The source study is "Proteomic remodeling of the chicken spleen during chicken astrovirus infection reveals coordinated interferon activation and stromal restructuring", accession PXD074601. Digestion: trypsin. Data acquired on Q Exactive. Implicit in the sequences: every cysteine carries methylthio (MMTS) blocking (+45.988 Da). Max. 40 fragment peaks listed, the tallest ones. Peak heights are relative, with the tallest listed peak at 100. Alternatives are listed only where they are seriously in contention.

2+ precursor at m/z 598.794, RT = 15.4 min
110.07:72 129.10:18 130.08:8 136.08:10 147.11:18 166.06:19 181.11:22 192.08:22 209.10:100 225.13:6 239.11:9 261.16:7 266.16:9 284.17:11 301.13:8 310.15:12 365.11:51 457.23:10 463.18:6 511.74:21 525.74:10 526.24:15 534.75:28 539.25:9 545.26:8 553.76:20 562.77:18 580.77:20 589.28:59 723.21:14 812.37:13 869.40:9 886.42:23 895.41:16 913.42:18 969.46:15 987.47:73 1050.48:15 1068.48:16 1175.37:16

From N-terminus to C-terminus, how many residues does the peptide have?
It contains 9 residues.

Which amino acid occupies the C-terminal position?
The residue is lysine (K).

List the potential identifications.
YHRPEETHK (confidence 99%)

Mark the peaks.
- imm. H, 110.07
- y1-H2O, 129.10
- y1-NH3, 130.08
- y1, 147.11
- y2-H2O, 266.16
- y2, 284.17
- b2, 301.13
- b3, 457.23
- b8^2, 525.74
- b6, 812.37
- b7-H2O, 895.41
- b7, 913.42
- b8, 1050.48

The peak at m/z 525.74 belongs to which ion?
m/z 525.74 corresponds to b8^2, i.e. the first 8 residues (YHRPEETH), charge 2+.

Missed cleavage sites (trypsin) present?
Missed cleavages: none.